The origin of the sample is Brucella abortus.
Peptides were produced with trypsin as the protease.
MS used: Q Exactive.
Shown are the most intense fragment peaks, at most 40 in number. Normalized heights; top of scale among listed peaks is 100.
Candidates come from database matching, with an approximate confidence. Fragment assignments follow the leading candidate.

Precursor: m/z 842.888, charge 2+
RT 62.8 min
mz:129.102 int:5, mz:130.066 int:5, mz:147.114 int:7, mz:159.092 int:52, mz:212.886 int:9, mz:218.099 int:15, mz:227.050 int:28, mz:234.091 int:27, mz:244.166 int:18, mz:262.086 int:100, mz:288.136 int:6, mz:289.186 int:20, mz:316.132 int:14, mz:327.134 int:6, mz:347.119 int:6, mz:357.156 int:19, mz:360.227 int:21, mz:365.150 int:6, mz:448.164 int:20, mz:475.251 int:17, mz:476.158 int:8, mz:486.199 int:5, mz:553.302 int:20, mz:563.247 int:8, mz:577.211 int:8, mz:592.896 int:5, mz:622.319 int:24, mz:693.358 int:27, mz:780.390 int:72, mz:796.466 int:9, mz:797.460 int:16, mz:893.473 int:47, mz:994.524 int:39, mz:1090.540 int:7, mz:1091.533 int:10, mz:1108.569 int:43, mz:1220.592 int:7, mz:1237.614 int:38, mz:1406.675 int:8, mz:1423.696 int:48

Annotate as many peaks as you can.
129.102 -> y1-H2O, 147.114 -> y1, 159.092 -> immonium W, 234.091 -> a2, 262.086 -> b2, 288.136 -> internal WE-CO, 289.186 -> y3, 316.132 -> internal WE, 347.119 -> internal C[+57.0215]W, 360.227 -> y4, 448.164 -> b3, 475.251 -> y5, 476.158 -> internal C[+57.0215]WE, 577.211 -> b4, 622.319 -> y6, 693.358 -> y7, 780.390 -> y8, 893.473 -> y9, 994.524 -> y10, 1090.540 -> y11-H2O, 1091.533 -> y11-NH3, 1108.569 -> y11, 1220.592 -> y12-NH3, 1237.614 -> y12, 1406.675 -> y13-NH3, 1423.696 -> y13

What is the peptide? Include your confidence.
{"TC[+57.0215]WENTLSAFDAAAK": "very strong, 99%"}

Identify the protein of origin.
Glycerophosphoryl diester phosphodiesterase family protein (BruAb1_1172, Q57CX3), residues 28 to 42.